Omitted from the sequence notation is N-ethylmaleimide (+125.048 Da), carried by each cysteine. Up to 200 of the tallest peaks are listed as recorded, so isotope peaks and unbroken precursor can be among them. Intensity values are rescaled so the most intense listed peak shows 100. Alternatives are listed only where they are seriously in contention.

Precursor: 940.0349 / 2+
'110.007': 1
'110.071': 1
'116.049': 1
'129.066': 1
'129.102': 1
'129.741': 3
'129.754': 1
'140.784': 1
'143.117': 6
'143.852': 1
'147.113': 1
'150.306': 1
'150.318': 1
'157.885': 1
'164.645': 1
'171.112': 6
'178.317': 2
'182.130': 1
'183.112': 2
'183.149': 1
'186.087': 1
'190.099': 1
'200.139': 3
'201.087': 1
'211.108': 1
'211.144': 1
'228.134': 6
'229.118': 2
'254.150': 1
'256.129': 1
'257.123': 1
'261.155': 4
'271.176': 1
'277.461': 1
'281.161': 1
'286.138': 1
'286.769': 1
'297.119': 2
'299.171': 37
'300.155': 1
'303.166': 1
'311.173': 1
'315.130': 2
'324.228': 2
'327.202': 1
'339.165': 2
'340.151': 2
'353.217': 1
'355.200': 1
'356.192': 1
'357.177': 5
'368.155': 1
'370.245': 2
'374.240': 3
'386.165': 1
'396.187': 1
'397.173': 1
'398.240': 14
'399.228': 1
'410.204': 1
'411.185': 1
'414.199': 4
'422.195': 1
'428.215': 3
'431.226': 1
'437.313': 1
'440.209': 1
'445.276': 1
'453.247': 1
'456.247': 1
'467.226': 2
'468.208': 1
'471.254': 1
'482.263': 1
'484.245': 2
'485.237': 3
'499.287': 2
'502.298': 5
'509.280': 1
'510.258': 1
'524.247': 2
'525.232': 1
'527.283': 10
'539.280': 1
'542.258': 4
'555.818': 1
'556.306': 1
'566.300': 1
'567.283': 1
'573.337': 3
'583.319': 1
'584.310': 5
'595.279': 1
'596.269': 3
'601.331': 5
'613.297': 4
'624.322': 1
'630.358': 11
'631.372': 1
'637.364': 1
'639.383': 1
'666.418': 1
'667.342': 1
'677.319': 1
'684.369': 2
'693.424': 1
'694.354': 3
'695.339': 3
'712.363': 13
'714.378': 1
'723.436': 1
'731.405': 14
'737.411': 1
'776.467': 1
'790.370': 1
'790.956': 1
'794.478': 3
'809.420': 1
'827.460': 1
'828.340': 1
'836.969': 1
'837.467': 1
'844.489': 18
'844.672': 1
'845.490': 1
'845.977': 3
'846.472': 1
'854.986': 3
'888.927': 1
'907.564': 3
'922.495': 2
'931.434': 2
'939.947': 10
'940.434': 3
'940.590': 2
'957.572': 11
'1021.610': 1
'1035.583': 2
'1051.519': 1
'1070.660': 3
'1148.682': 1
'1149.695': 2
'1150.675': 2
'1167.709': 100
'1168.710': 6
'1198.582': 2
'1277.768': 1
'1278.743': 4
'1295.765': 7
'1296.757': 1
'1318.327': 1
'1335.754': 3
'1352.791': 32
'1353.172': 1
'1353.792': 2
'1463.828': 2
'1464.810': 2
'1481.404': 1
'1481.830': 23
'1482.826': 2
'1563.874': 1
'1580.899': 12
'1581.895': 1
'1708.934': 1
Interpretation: AVQVEGQPIILTGAGALNK (confidence 99%)
Modifications: none; Chemical formula: C83H143N23O26; Monoisotopic mass: 1878.0575 Da; Precursor mass error: -1.2 ppm; Matched intensity: 79%; Bond coverage: 17 of 18; Neutral mass: 1878.055 Da
Peak identities:
147.113  y1+
261.155  y2+
374.240  y3+
445.276  y4+
502.298  y5+
573.337  y6+
630.358  y7+
731.405  y8+
844.489  y9+
957.572  y10+
1070.660  y11+
1167.709  y12+
1295.765  y13+
1352.791  y14+
1481.830  y15+
1580.899  y16+
790.956  y16++
854.986  y17++
171.112  b2+
299.171  b3+
398.240  b4+
527.283  b5+
712.363  b7+
809.420  b8+
922.495  b9+
1035.583  b10+
129.102  y1-H2O+
556.306  y6-NH3+
714.378  y8-NH3+
827.460  y9-NH3+
1149.695  y12-H2O+
1150.675  y12-NH3+
1277.768  y13-H2O+
1278.743  y13-NH3+
639.383  y13-H2O++
1335.754  y14-NH3+
1463.828  y15-H2O+
1464.810  y15-NH3+
1563.874  y16-NH3+
845.977  y17-H2O++
281.161  b3-H2O+
510.258  b5-NH3+
567.283  b6-NH3+
694.354  b7-H2O+
695.339  b7-NH3+
143.117  a2+
271.176  a3+
370.245  a4+
499.287  a5+
684.369  a7+
129.066  int. GA
183.149  int. PI-CO
186.087  int. GQ
200.139  int. VQ-CO
211.108  int. VE-H2O
211.144  int. PI
228.134  int. VQ
229.118  int. VE
257.123  int. GAGA
286.138  int. VEG
297.119  int. EGQ-H2O
315.130  int. EGQ
324.228  int. PII
327.202  int. VQV
339.165  int. QVE-H2O
356.192  int. GALN
357.177  int. QVE
414.199  int. QVEG
437.313  int. PIIL
456.247  int. VQVE
845.490  y9+ M+1
846.472  y17-H2O++ M+1
1168.710  y12+ M+1
1353.792  y14+ M+1
1482.826  y15+ M+1
1581.895  y16+ M+1

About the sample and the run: The study's record names Yarrowia lipolytica and Rhodotorula toruloides. The enzyme used for digestion was trypsin. Tandem mass spectra were obtained by HCD.